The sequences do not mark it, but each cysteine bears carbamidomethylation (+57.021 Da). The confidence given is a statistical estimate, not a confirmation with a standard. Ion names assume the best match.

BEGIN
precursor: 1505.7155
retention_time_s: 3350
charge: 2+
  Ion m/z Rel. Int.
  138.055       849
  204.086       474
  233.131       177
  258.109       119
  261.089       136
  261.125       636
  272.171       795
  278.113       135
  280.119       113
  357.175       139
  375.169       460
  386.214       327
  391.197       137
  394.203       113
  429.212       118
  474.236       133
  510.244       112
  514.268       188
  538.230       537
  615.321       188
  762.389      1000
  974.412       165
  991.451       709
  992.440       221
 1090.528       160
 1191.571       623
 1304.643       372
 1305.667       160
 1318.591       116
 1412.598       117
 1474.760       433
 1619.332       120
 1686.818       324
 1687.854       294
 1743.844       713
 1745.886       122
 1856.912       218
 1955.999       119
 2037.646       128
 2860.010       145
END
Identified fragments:
ion	m/z
y2	272.171
y3	386.214
y4	514.268
y5	615.321
y6	762.389
y8	991.451
y9	1090.528
y10	1191.571
y11	1304.643
y13	1474.760
y15	1686.818
y16	1743.844
y18	1955.999
b2	261.125
b3	375.169
b4	538.230
b4-CH4SO	474.236
b17-CH4SO	1856.912
a2	233.131
int. EQ	258.109
int. ME	261.089
int. NY	278.113
int. QEV	357.175
int. LNY	391.197
Top candidate: M(+15.99)LNYMEQEVIGPDGIITVNDFTQNPR [high]
Elemental formula: C130H204N34O44S2
Explained intensity: 72%
Protein match: Ropporin-1A (ROPN1, Q9HAT0)
Residues: 183-208
Observed mass: 3009.416 Da
Order taken from the database: M1-L2, M5-E8, V9-I10, P12-D13, G14-I15, N19-D20, P25-R26

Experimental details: Taxonomy: Homo sapiens. Experimental condition: material: ejaculated spermatozoa. The peptides come from proteins digested with trypsin. The technique used to fragment the peptides was HCD.